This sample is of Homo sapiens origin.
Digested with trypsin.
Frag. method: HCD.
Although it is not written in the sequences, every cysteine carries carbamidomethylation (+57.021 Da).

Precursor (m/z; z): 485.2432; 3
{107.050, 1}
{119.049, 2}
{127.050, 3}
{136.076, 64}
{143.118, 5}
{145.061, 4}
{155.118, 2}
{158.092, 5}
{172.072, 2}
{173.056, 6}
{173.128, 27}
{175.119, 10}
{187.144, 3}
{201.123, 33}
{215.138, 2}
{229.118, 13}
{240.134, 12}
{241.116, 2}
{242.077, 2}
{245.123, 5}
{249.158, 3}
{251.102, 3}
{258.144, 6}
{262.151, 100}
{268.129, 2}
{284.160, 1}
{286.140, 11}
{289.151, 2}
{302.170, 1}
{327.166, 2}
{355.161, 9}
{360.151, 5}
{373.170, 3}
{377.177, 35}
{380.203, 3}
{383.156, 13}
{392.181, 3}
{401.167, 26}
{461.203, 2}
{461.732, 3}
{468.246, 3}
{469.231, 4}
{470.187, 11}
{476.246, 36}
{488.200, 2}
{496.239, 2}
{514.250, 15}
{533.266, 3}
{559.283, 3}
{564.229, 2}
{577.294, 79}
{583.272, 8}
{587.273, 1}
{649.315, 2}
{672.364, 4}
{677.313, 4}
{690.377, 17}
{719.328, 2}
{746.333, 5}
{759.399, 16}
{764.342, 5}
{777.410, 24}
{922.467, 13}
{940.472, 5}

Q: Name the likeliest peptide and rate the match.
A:
1) N[Deamidated]GIDIYSLTVDSR 99%

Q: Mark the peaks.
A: 136.076 -> imm(Y); 145.061 -> a2; 158.092 -> y1-NH3; 173.056 -> b2; 173.128 -> internal-SL-CO; 175.119 -> y1; 187.144 -> internal-LT-CO; 201.123 -> internal-SL; 215.138 -> internal-LT; 229.118 -> internal-ID; 245.123 -> y2-NH3; 251.102 -> internal-YS; 258.144 -> a3; 262.151 -> y2; 268.129 -> b3-H2O; 284.160 -> internal-SLT-H2O; 286.140 -> b3; 289.151 -> y5++; 302.170 -> internal-SLT; 360.151 -> y3-NH3; 373.170 -> a4; 377.177 -> y3; 380.203 -> y7-H2O++; 383.156 -> b4-H2O; 392.181 -> internal-DIY; 401.167 -> b4; 461.732 -> y8-H2O++; 476.246 -> y4; 496.239 -> b5-H2O; 514.250 -> b5; 559.283 -> y5-H2O; 577.294 -> y5; 649.315 -> a6; 672.364 -> y6-H2O; 677.313 -> b6; 690.377 -> y6; 746.333 -> b7-H2O; 759.399 -> y7-H2O; 764.342 -> b7; 777.410 -> y7; 922.467 -> y8-H2O; 940.472 -> y8

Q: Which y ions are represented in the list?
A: y1, y2, y3, y4, y5, y6, y7 and y8.

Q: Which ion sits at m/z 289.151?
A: Peak at m/z 289.151, assigned y5++: the last 5 residues (TVDSR), charge 2+.

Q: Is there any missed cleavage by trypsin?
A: No, none.